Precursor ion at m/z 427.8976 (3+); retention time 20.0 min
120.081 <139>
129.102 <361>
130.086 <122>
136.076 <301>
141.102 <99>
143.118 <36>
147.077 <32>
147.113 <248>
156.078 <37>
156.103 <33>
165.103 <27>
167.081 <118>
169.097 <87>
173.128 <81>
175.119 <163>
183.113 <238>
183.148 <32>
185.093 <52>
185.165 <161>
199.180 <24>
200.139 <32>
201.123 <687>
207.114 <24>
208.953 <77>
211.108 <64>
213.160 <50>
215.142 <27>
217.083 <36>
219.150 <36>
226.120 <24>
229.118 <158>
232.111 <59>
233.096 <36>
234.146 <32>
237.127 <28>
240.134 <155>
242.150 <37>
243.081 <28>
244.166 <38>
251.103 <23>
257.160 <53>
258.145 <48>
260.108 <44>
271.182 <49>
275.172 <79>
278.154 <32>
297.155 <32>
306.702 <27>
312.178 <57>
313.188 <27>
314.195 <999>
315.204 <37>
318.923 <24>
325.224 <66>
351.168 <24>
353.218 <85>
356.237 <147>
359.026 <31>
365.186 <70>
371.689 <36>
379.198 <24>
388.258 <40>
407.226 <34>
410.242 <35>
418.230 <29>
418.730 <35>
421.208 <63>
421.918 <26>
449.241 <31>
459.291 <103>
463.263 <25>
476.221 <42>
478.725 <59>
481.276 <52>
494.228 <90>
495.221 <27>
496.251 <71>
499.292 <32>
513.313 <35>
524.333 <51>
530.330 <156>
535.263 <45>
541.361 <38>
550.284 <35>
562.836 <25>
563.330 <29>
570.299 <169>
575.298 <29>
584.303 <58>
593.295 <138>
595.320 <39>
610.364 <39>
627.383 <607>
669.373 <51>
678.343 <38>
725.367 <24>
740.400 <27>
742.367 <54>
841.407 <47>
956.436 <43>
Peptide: VIIDYQTHHR, probability 90%
Mods: none
Formula: C57H88N18O16
Calculated monoisotopic mass: 1280.6626 Da
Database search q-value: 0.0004
Neutral mass: 1280.671 Da
Assigned peaks: imm Y 136.08; y1 175.12; a2 185.17; b2 213.16; y2 312.18; y6 2+ 421.21; y3 449.24; y7 2+ 478.73; y8 2+ 535.26; y4 550.28; y5 678.34; y6 841.41; y7 956.44

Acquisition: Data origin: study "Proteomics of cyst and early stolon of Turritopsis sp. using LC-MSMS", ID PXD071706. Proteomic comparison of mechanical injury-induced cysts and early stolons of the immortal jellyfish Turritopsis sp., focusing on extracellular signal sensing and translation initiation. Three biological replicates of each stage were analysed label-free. The sample: organism: Turritopsis sp; material: early stolon; treatment: mechanical injury. Digestion: trypsin. For these measurements the instrument was LTQ Orbitrap and fragmentation was done by HCD.